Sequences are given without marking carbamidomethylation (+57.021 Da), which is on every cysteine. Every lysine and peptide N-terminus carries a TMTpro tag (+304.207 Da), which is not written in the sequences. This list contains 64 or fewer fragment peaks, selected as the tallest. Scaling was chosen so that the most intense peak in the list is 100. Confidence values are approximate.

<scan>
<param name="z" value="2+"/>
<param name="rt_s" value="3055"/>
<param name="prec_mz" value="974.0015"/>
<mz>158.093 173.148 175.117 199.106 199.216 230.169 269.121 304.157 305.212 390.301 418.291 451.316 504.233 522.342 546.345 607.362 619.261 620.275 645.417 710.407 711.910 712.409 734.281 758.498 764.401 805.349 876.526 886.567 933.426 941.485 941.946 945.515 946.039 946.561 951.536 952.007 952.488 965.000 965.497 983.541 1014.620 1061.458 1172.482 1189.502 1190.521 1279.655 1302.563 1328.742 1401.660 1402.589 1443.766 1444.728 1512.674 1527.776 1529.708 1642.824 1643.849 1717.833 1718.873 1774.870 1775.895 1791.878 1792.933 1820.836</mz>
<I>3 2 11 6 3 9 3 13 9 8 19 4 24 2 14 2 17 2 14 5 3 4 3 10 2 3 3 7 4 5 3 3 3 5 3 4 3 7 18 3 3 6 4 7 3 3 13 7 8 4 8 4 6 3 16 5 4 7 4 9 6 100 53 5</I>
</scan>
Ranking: {"IQVLQQQADDAEER": 0.99}
Chemical formula: C75[13C]7H136N22[15N]2O30
Calculated mass: 1946.0030 Da
Intensity explained: 47%
Residues whose order the peaks leave open: Q7-A8, A11-E12
Interpreted peaks: 175.117 = y_1; 304.157 = y_2; 504.233 = y_4; 619.261 = y_5; 734.281 = y_6; 1061.458 = y_9; 1189.502 = y_10; 1302.563 = y_11; 1401.660 = y_12; 1529.708 = y_13; 418.291 = b_1; 546.345 = b_2; 645.417 = b_3; 758.498 = b_4; 886.567 = b_5; 1014.620 = b_6; 1328.742 = b_9; 1443.766 = b_10; 1643.849 = b_12; 158.093 = y_1-NH3; 1172.482 = y_10-NH3; 1512.674 = y_13-NH3; 390.301 = a_1; 965.000 = p-H2O++; 965.497 = p-NH3++; 305.212 = cleaved tag

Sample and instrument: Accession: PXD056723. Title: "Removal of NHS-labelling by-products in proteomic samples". Species in the dataset: Homo sapiens and Bos taurus. Sample details: strain: Expi293; material: cell line tryptic peptides; treatment: Tris quench. The proteins underwent trypsin digestion. Mass spectrometer Orbitrap Ascend, fragmentation HCD.